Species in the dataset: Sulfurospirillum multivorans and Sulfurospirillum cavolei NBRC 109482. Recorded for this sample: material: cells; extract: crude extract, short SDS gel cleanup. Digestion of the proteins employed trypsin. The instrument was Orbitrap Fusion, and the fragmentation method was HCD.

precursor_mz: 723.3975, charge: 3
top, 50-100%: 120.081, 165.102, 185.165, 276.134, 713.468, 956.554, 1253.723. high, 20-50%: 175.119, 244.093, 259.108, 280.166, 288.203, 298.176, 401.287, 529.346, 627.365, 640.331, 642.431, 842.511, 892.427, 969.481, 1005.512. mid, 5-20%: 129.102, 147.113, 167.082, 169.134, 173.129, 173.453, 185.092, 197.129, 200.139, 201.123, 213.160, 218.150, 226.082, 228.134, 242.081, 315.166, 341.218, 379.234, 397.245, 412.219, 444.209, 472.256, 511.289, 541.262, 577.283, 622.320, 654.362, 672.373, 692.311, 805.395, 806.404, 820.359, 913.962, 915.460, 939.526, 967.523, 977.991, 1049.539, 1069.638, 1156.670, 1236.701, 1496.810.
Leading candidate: FQPVTVNEPSINEALQILR (confidence 99%)
PTMs: none
Calculated monoisotopic mass: 2167.1637 Da
Mass error: +3.2 ppm
Explained intensity: 73%
Bonds covered: 14 of 18
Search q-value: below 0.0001
Order not shown by the fragments: F1-Q2, P3-V4, T5-V6, N7-E8
Peak identities: 120.081 is Imm-F | 167.082 is internal-PS-H2O | 169.134 is internal-PV-CO | 173.129 is internal-VT-CO | 175.119 is y1+ | 185.092 is internal-PS | 197.129 is internal-PV | 200.139 is internal-IN-CO | 201.123 is internal-VT | 226.082 is internal-NE-H2O | 228.134 is internal-IN | 244.093 is internal-NE | 259.108 is b2-NH3+ | 276.134 is b2+ | 280.166 is internal-PVT-H2O | 288.203 is y2+ | 298.176 is internal-PVT | 315.166 is internal-TVN | 397.245 is internal-PVTV | 401.287 is y3+ | 412.219 is internal-PSIN | 444.209 is internal-TVNE | 472.256 is b4+ | 511.289 is internal-PVTVN | 529.346 is y4+ | 541.262 is internal-PSINE | 627.365 is y11++ | 640.331 is internal-PVTVNE | 642.431 is y5+ | 654.362 is b6-H2O+ | 672.373 is b6+ | 713.468 is y6+ | 842.511 is y7+ | 915.460 is b8+ | 939.526 is y8-NH3+ | 956.554 is y8+ | 1069.638 is y9+ | 1156.670 is y10+ | 1236.701 is y11-NH3+ | 1253.723 is y11+ | 1496.810 is y13+
Probable co-eluting peptide: LVQAEVSHANILSIDTEEAK [z=3] - 147.113 is y1+ | 213.160 is b2+ | 218.150 is y2+ | 341.218 is b3+ | 577.283 is y5+ | 692.311 is y6+ | 805.395 is y7+ | 892.427 is y8+ | 1005.512 is y9+ | 1049.539 is b10+